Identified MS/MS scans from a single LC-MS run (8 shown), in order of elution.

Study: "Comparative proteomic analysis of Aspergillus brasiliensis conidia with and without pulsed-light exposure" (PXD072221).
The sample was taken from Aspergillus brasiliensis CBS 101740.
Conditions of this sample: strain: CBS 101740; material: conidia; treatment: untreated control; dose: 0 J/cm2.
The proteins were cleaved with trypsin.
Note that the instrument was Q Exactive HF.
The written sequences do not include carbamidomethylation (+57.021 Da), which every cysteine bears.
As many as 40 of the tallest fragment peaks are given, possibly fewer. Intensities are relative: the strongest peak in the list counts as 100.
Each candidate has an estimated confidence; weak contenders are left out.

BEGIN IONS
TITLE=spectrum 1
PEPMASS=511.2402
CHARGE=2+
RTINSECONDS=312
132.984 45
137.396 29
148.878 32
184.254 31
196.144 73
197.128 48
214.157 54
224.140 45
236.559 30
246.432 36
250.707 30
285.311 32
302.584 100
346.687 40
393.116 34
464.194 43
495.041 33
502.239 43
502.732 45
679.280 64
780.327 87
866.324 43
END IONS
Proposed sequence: QLTSQCER 0.90
Error: +0.0 ppm
Intensity explained: 37%
Species: Aspergillus brasiliensis
Peak annotations: y6 780.33, y5 679.28, a2 214.16, parent-NH3 2+ 502.73, b2-H2O 224.14, parent-H2O 2+ 502.24, y3 464.19

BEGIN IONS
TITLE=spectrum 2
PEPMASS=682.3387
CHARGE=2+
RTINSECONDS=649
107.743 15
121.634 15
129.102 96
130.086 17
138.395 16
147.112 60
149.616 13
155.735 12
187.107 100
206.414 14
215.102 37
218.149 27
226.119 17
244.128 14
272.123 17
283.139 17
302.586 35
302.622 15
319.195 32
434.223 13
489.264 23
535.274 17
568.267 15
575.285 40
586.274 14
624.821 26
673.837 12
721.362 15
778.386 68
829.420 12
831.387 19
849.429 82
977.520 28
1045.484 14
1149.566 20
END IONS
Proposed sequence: DVGDKAGSVTDTAK 0.99
Error: +0.1 ppm
Intensity explained: 78%
Species: Aspergillus brasiliensis
Peak annotations: a2 187.11, y1-H2O 129.10, y9 849.43, y8 778.39, y1 147.11, y12 2+ 575.29, b2 215.10, y3 319.20, y10 977.52, y2 218.15, y13 2+ 624.82, y10 2+ 489.26, y12 1149.57, y5 535.27, y1-NH3 130.09, b3 272.12, y7 721.36, b6-H2O 568.27, b6 586.27, a3 244.13, b11 1045.48, y4 434.22

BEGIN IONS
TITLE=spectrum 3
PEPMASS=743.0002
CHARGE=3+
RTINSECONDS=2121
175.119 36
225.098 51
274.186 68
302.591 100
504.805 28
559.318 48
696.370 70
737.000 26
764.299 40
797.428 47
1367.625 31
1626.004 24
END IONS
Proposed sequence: HSM(ox)TSFGPYNEYTHGVEVR 0.90
Error: -0.6 ppm
Intensity explained: 68%
Species: Aspergillus brasiliensis
Peak annotations: y6 696.37, y2 274.19, b2 225.10, y5 559.32, y7 797.43, b7 764.30, y1 175.12, parent-H2O 3+ 737.00

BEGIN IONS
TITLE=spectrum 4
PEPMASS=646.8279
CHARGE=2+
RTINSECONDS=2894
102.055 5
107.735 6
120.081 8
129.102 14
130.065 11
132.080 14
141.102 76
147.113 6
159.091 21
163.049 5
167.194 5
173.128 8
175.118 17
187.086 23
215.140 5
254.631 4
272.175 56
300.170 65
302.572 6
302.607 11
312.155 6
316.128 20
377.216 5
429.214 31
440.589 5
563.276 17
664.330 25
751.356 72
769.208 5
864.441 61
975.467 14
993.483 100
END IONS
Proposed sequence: LWELSTGETTR 0.99
Error: +0.3 ppm
Intensity explained: 70%
Species: Aspergillus brasiliensis
Peak annotations: y9 993.48, y7 751.36, b2 300.17, y8 864.44, a2 272.18, b3 429.21, y6 664.33, immonium W 159.09, internal WE 316.13, y5 563.28, y1 175.12, y9-H2O 975.47, y3 377.22, immonium E 102.06

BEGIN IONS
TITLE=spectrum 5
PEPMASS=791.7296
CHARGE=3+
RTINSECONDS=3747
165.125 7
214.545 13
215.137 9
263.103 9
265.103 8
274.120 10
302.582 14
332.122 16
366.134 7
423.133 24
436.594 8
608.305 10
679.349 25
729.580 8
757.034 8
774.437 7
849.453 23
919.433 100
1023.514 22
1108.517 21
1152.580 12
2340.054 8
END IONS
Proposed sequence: KVYM(ox)VDDIAGIESSGLAQAYAR 0.90
Error: -0.5 ppm
Intensity explained: 31%
Species: Aspergillus brasiliensis
Peak annotations: y6 679.35, y8 849.45, y10 1023.51, b10 1108.52, y11 1152.58, y5 608.31

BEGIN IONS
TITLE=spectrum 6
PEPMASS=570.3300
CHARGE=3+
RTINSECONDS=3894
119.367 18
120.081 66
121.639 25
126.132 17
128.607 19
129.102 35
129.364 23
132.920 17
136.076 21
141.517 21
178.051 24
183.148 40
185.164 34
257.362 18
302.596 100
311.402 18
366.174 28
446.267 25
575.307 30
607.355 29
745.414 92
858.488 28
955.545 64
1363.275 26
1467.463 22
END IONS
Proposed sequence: KIDLHFPLGLEVTAR 0.90
Error: +0.6 ppm
Intensity explained: 43%
Species: Aspergillus brasiliensis
Peak annotations: y7 745.41, immonium F 120.08, y9 955.55, y5 575.31, b5 607.36, y8 858.49, internal DLH 366.17, y4 446.27

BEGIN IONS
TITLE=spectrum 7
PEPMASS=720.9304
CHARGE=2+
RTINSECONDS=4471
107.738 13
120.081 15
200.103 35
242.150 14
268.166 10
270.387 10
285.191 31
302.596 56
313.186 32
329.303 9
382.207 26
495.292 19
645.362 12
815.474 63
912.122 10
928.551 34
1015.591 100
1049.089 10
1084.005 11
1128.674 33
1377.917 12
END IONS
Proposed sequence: AGALLSIGILNSGVR 0.90
Error: +0.2 ppm
Intensity explained: 67%
Species: Aspergillus brasiliensis
Peak annotations: y10 1015.59, y8 815.47, b3 200.10, y9 928.55, y11 1128.67, b4 313.19, a4 285.19, b6-H2O 495.29, internal GAL 242.15, y6 645.36

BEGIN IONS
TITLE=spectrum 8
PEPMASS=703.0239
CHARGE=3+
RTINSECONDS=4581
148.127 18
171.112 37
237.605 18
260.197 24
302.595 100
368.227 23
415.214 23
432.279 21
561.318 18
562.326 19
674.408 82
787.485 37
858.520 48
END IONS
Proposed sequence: AVANYDSVENGEAIIETAIK 0.90
Error: +0.8 ppm
Intensity explained: 62%
Species: Aspergillus brasiliensis
Peak annotations: y6 674.41, y8 858.52, b2 171.11, y7 787.49, y2 260.20, internal IETA 415.21, y4 432.28, y5 561.32